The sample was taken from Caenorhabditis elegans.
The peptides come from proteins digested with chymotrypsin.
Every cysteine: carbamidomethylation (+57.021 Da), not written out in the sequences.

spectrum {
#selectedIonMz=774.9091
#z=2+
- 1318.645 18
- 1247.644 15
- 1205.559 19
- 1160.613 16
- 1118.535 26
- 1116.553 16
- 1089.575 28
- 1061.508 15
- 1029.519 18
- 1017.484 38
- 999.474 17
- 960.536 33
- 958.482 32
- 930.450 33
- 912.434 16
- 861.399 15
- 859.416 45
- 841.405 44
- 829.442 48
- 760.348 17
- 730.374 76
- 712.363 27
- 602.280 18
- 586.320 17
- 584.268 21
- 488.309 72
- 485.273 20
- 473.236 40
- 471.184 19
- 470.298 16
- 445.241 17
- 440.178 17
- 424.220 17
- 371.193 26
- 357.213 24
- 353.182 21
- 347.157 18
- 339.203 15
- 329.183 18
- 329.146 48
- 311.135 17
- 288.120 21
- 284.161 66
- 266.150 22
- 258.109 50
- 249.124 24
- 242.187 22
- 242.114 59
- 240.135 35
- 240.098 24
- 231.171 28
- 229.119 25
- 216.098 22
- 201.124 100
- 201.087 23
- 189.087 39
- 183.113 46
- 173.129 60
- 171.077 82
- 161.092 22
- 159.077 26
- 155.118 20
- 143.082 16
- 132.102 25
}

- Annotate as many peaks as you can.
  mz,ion
201.12,b2
488.31,y4
284.16,b3-18
173.13,a2
258.11,int(AEG)
183.11,b2-18
960.54,y9
1089.58,y10
231.17,y2
371.19,b4-18
132.10,y1
240.10,int(AEG-18)
357.21,int(KEV)
288.12,int(SAE)
485.27,int(NLKE)
347.16,int(STSA)
1318.65,b13
329.18,int(TNL)
1160.61,y11
470.30,y4-18
1061.51,b11
1247.64,y12
339.20,int(KEV-18)

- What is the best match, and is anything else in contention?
  LSTSAEGSTNLKEVL (prob. 0.99)

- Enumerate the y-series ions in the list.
  y1, y2, y4, y9, y10, y11 and y12.

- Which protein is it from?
  Probable citrate synthase, mitochondrial (cts-1, P34575), residues 25 to 39.

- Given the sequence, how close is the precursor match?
  Since the calculated m/z is 774.9094, the error works out to -0.4 ppm.